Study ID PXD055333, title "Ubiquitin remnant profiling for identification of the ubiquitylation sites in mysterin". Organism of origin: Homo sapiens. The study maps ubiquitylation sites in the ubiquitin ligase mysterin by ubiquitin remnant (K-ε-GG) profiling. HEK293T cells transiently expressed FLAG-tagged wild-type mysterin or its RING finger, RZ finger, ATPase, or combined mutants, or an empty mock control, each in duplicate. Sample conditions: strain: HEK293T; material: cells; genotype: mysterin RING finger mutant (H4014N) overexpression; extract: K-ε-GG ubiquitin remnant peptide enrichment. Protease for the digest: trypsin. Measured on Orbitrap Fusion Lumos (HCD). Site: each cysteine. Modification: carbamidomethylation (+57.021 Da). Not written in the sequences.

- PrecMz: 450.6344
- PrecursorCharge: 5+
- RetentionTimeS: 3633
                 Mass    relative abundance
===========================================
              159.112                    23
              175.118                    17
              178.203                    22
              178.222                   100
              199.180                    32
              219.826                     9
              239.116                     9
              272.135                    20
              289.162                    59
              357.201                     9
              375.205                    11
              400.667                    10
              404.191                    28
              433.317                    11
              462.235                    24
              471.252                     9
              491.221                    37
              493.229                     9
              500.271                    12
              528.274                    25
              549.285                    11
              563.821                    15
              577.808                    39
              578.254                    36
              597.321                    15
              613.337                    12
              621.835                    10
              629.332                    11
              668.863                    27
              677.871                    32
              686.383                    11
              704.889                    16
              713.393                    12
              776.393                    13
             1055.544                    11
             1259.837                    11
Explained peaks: 289.162 (y2); 577.808 (b9^2); 491.221 (y4); 578.254 (y5); 677.871 (b11^2); 404.191 (y3); 668.863 (b11-H2O^2); 528.274 (b8^2); 272.135 (y2-NH3); 175.118 (y1); 597.321 (b5); 776.393 (y13^2); 1055.544 (b8); 239.116 (int(HT))
Proposed peptides:
  RFVGHTK(gg)DVLSVAFSSDNR (prob. 0.99)
Modifications: a diglycine remnant of ubiquitin on K7
Molecular formula: C97H153N31O31
Theoretical neutral mass: 2248.1349 Da
Precursor error: +0.3 ppm
Intensity explained: 48%
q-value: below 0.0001
From protein: Small ribosomal subunit protein RACK1 (RACK1, P63244)
Position in protein: 100-118